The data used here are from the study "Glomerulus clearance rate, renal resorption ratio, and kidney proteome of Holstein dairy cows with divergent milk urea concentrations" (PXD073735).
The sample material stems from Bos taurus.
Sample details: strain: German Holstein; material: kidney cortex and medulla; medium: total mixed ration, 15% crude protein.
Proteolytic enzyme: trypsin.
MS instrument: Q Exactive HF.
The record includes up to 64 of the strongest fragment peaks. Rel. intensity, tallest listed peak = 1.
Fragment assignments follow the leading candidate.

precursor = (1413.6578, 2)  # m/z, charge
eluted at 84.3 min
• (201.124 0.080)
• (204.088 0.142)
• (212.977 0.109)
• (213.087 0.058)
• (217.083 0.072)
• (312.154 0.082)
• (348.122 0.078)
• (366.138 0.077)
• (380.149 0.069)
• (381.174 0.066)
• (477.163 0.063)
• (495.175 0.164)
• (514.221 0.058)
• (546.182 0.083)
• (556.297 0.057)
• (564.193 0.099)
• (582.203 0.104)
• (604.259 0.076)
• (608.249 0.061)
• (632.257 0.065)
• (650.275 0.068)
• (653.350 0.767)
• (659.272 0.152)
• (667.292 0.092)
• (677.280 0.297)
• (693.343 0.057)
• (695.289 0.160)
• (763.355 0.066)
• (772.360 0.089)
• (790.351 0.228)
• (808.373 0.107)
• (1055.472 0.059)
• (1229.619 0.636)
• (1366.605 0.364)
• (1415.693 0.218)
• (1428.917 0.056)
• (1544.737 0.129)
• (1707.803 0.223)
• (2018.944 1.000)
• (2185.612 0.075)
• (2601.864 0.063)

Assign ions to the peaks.
556.297: y5+; 653.350: y6+; 1229.619: y12+; 1415.693: y13+; 1544.737: y14+; 1707.803: y15+; 2018.944: y18+; 217.083: b2+; 380.149: b3+; 495.175: b4+; 582.203: b5+; 695.289: b6+; 808.373: b7+; 477.163: b4-H2O+; 564.193: b5-H2O+; 677.280: b6-H2O+; 667.292: a6+; 201.124: SL internal; 213.087: PD internal; 312.154: PDV internal; 604.259: PDVYE internal

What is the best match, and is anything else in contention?
SEYDSLLPDVYEWPEAAAHPPPITE
Assignment confidence: 99%

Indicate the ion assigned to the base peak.
The signal at m/z 2018.944 is annotated y18+: the last 18 residues (PDVYEWPEAAAHPPPITE), charge 1+.